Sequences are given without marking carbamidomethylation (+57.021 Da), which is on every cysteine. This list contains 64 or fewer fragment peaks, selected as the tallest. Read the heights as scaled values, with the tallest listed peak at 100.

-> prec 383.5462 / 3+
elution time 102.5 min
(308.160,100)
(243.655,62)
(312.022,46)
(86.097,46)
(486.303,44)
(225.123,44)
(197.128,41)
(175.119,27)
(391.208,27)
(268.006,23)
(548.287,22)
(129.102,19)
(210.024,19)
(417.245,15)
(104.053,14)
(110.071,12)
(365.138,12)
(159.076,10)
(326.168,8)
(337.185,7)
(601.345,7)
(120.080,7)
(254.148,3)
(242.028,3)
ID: ARYPLMIER
Confidence in the match: 98%
Precursor error: -0.4 ppm
Backbone bonds with an ion: 4 of 8
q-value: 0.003
What each peak is:
86.10 → imm(L/I)
104.05 → imm(M)
175.12 → y1
391.21 → b3
417.25 → y3
548.29 → y4
601.35 → b5

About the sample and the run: Sample species: Pseudomonas putida KT2440. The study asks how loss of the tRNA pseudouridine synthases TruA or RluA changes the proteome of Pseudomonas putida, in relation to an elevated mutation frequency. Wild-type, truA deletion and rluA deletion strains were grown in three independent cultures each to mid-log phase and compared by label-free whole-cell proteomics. Sample conditions: strain: PaW85 (KT2440 isogenic); material: whole cells; genotype: rluA deletion; medium: M9 glucose + casamino acids; time: mid-log phase. Peptides were generated by digestion with trypsin. Instrument used: LTQ Orbitrap XL.